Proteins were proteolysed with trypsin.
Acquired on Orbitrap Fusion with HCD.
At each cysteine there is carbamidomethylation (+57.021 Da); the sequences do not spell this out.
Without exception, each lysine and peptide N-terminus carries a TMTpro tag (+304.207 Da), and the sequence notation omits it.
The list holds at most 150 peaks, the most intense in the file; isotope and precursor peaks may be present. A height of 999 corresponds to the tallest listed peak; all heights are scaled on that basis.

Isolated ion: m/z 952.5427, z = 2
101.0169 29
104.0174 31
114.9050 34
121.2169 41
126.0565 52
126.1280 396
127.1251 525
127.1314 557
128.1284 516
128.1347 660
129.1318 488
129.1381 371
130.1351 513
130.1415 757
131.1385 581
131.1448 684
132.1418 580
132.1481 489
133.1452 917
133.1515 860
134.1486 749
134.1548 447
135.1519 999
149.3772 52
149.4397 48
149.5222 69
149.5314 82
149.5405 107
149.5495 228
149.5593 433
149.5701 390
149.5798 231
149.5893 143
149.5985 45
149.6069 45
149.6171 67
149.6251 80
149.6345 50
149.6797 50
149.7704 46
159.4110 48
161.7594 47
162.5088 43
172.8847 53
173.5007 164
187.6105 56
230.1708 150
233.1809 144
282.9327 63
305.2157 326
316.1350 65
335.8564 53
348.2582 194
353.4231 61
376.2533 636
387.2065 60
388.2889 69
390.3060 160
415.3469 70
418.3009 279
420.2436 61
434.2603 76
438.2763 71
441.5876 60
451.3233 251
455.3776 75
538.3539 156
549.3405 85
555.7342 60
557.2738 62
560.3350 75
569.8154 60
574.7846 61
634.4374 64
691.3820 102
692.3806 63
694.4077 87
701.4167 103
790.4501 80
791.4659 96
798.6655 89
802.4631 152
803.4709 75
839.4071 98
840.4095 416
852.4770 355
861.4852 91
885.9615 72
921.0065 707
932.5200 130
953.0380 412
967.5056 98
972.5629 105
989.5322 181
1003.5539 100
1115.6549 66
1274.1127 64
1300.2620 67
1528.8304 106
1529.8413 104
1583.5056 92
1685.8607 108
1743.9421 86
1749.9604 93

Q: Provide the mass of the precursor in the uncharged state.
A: 1903.071 Da [(m/z − 1.00728) × 2].

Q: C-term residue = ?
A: Lysine, K.

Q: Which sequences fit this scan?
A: APSMVAAAVTYSK (99%)

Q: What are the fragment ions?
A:
ion	m/z
reporter ion	126.1280
reporter ion	127.1251
reporter ion	127.1314
reporter ion	128.1284
reporter ion	128.1347
reporter ion	129.1318
reporter ion	129.1381
reporter ion	130.1351
reporter ion	130.1415
reporter ion	131.1385
reporter ion	131.1448
reporter ion	132.1418
reporter ion	132.1481
reporter ion	133.1452
reporter ion	133.1515
reporter ion	134.1486
reporter ion	134.1548
reporter ion	135.1519
cleaved tag	305.2157
int. PSM	316.1350
a1	348.2582
b1	376.2533
y1	451.3233
y2	538.3539
int. PSMVAA	557.2738
b3	560.3350
b4	691.3820
b4 iso1	692.3806
y3	701.4167
b5	790.4501
y4	802.4631
y4 iso1	803.4709
b6	861.4852
b7	932.5200
y6	972.5629
b8	1003.5539
y12	1528.8304
y12 iso1	1529.8413

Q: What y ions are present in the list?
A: y1, y2, y3, y4, y6 and y12.